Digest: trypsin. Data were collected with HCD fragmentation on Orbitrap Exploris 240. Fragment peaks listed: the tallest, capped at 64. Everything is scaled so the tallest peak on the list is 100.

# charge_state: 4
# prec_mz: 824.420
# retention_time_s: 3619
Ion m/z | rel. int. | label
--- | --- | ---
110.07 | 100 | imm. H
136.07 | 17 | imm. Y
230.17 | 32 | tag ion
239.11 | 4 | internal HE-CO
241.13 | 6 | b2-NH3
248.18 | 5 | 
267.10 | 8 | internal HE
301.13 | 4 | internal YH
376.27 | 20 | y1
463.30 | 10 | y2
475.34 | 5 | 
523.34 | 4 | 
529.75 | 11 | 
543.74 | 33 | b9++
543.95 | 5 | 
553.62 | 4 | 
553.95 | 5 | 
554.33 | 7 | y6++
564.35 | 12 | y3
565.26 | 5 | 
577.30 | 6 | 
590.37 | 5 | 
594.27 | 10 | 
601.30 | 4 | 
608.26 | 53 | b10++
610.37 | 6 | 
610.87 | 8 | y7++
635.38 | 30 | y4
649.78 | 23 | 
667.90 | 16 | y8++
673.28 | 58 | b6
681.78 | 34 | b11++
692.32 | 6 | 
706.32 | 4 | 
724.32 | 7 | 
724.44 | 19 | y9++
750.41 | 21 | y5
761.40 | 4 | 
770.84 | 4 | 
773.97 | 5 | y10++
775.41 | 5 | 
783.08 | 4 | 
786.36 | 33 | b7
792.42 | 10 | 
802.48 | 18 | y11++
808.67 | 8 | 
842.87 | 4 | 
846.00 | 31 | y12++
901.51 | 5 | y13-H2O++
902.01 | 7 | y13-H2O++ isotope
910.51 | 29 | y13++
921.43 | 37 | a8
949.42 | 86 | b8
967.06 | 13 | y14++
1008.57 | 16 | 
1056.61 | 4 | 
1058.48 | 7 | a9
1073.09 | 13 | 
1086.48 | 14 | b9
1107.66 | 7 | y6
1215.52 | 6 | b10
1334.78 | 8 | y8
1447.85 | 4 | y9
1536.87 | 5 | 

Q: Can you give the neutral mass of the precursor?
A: The expression (m/z − 1.00728) × 4 evaluates to 3293.651 Da.

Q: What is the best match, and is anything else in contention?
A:
* TREGNDLYHEM[Oxidation]IESGVINLK[TMT6plex]DATSK[TMT6plex] (prob. 99%)

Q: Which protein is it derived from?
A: ATP synthase F(1) complex catalytic subunit beta, mitochondrial (Atp5f1b, P56480), residues 240 to 264.

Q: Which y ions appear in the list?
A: y1, y2, y3, y4, y5, y6, y7, y8, y9, y10, y11, y12, y13 and y14.

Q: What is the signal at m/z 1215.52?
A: The peak at m/z 1215.52 is b10: the first 10 residues (TREGNDLYHE), charge 1+.